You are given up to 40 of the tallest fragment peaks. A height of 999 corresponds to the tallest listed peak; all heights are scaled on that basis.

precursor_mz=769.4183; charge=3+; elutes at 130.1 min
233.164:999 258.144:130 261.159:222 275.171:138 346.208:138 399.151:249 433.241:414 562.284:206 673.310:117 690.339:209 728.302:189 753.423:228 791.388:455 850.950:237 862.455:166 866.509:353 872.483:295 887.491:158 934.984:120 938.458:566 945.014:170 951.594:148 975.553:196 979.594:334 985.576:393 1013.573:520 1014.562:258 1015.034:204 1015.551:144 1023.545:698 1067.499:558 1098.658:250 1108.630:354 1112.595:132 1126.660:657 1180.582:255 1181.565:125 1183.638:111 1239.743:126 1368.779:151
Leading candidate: FISAN(deam)RLPLIIEFTQESAQK, high
PTMs: deamidation on N5
Precursor mass error: +0.6 ppm
Matched intensity: 65%
Bond coverage: 11 of 19
From protein: Protein disulfide-isomerase (MEDL_49254, A0A8S3TYR7)
Location: 224-243
Taxon: Mytilus edulis
Observed mass: 2305.233 Da
Residues the ladder does not order: F1-I2, S3-L9, Q19-K20
Annotated peaks: 233.164 a2; 1023.545 y18 2+; 1126.660 b10; 938.458 y8; 1067.499 y9; 1013.573 b9; 791.388 y7; 433.241 y4; 985.576 a9; 1180.582 y10; 1098.658 a10; 261.159 b2; 690.339 y6; 562.284 y5; 1015.034 y18-NH3 2+; 1368.779 b12; 275.171 y2; 346.208 y3; 258.144 y2-NH3; 1239.743 b11; 673.310 y6-NH3

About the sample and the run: The sample is from Mytilus edulis. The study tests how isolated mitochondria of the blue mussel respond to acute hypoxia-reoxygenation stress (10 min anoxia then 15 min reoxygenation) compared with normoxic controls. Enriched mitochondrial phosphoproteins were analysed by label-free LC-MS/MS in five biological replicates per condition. Sample conditions: material: digestive gland mitochondria; extract: phosphoprotein enrichment; treatment: normoxic control. The proteins had been digested by trypsin. Which instrument? Q Exactive.